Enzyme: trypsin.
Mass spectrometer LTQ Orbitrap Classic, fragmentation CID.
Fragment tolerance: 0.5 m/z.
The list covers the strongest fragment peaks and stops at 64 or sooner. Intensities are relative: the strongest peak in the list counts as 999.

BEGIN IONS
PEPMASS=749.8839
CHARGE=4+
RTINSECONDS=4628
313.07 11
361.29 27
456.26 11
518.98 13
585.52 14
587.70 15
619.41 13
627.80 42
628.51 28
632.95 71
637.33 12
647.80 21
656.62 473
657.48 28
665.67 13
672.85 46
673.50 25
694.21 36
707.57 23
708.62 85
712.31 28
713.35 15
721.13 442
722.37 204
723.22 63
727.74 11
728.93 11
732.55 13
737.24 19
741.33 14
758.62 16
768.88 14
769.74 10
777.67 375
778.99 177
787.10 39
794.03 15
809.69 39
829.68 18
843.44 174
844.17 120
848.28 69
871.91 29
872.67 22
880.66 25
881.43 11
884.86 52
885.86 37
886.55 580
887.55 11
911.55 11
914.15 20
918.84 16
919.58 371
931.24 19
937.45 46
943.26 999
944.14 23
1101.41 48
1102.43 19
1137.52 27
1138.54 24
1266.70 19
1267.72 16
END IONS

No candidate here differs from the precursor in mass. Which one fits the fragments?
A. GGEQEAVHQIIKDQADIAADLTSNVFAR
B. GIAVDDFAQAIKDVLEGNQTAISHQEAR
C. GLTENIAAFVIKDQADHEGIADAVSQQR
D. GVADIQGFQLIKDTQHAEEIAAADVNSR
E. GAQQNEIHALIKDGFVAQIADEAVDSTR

Answer B: GIAVDDFAQAIKDVLEGNQTAISHQEAR. Matching the b and y ions to the spectrum gives 5 for A, 21 for B, 8 for C, 10 for D and 6 for E.

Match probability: 99%
Assigned peaks: 943.26: y_26^3+ | 886.55: y_24^3+ | 656.62: y_12^2+ | 721.13: y_13^2+ | 777.67: y_14^2+ | 919.58: y_25^3+ | 778.99: b_15^2+ | 843.44: b_16^2+ | 632.95: y_17^3+ | 1101.41: b_11 | 672.85: b_13^2+ | 627.80: y_11^2+ | 809.69: y_22^3+ | 694.21: y_19^3+ | 871.91: b_17^2+ | 1102.43: b_11 isotope